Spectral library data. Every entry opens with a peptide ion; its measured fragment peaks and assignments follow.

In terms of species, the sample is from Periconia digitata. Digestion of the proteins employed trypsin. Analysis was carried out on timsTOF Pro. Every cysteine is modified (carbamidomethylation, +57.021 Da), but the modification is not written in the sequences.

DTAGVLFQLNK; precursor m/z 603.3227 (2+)
214.082 3
270.103 3 b3-18
327.126 4 b4-18
345.136 10 b4
374.237 7 y3
416.214 6 a5
426.195 5 b5-18
442.261 4
444.200 5 b5
446.233 3
485.273 5 y4-17
489.286 4
502.296 19 y4
503.245 4
529.267 3
539.256 5
539.893 5
557.291 5 b6
559.267 10
572.309 3
595.314 6
618.342 4
645.327 3
649.363 67 y5
696.330 4
720.021 3
745.418 7 y6-17
762.444 100 y6
776.365 3
814.408 5 b8-18
827.390 3
861.516 15 y7
915.442 3
917.422 3
918.536 54 y8
921.532 3
978.467 3
989.575 47 y9
1025.528 4
1059.529 6 b10
Confidence: near certain

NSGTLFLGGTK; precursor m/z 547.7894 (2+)
261.153 3
362.200 15 y4
432.221 3
455.221 4 b5-18
463.755 3
475.282 16 y5
515.762 4
516.261 7
521.759 5
526.728 4
530.760 6
539.282 4 prec-17^2+
556.310 3
586.318 4
604.328 6
622.350 51 y6
632.301 4
698.344 3
708.384 6
729.391 4
735.435 50 y7
764.378 6
795.393 11
818.474 3 y8-18
835.414 4
836.480 26 y8
850.400 4
875.496 16 y9-18
893.505 100 y9
907.411 8
910.422 9
915.472 3
932.475 9
973.520 3
980.528 18 y10
990.521 25
992.524 6
1058.564 11
1076.562 25
1095.584 8
Confidence: near certain